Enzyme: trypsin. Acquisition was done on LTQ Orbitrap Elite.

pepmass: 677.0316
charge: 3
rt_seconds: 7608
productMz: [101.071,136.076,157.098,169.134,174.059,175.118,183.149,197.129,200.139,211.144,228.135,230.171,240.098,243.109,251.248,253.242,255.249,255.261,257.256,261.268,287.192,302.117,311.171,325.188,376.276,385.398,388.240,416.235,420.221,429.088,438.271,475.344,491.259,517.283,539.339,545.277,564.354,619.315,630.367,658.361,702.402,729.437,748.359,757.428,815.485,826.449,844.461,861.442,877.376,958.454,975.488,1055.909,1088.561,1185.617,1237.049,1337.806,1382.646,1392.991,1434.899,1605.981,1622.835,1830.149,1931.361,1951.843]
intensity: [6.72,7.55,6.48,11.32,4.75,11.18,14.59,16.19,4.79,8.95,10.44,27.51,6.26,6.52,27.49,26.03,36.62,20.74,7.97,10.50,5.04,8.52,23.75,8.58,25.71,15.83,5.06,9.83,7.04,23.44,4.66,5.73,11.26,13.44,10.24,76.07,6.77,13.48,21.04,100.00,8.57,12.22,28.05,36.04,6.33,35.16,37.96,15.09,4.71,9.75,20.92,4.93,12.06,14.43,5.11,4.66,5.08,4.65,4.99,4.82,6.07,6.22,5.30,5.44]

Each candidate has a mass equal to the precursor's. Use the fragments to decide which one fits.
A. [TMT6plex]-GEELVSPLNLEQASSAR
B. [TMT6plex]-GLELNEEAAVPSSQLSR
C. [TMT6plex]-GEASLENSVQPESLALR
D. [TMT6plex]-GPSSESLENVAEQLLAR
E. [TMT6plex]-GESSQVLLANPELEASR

Option A, [TMT6plex]-GEELVSPLNLEQASSAR. Match counts for b and y ions: 15 for A, 2 for B, 3 for C, 3 for D and 3 for E.

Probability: 0.99
Fragment ions: 101.071 Imm-Q | 175.118 y1+ | 183.149 internal PL-CO | 200.139 internal LN-CO | 211.144 internal PL | 228.135 internal LN | 230.171 whole tag | 287.192 b1+ | 325.188 internal PLN | 388.240 a2+ | 416.235 b2+ | 420.221 y4+ | 438.271 internal PLNL | 491.259 y5+ | 517.283 a3+ | 545.277 b3+ | 619.315 y6+ | 630.367 a4+ | 658.361 b4+ | 729.437 a5+ | 748.359 y7+ | 757.428 b5+ | 826.449 b6-H2O+ | 844.461 b6+ | 861.442 y8+ | 958.454 y9-NH3+ | 975.488 y9+ | 1088.561 y10+ | 1185.617 y11+